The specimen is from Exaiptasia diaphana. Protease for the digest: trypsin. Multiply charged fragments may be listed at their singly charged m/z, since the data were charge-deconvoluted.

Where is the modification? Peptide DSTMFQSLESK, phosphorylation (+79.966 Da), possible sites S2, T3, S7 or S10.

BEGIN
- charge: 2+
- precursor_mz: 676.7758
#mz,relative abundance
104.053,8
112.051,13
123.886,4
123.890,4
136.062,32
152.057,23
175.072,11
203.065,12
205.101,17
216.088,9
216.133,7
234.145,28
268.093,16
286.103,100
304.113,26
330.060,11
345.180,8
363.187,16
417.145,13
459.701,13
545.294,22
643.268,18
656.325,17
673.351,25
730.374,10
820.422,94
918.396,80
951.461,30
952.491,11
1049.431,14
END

y2 at 234.145 and y3 at 363.187: consistent with S7, not with S10. When tested against b3 at 304.113, y5 at 643.268 and y7 at 918.396, the placement at S7 holds and the placement at T3 does not. The evidence from b3 at 304.113, y5 at 643.268 and y7 at 918.396 fits S7 and not S2. S7 is the modified position, so the peptide reads DSTMFQS[Phospho]LESK.

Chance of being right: 95%
Fragment assignments: y2 +SK = 234.145, y3 +E = 363.187, y5 +S[Phospho]L = 643.268, y7 +FQ = 918.396, y7(2+) = 459.701, y8 +M = 1049.431, b2 +DS = 203.065, b3 +T = 304.113, y2-H2O = 216.133, y3-H2O = 345.180, y5-H3PO4 = 545.294, y6-H3PO4 = 673.351, y7-H3PO4 = 820.422, y8-H3PO4 = 951.461, b3-H2O = 286.103, b4-H2O = 417.145, a2 = 175.072, M immonium = 104.053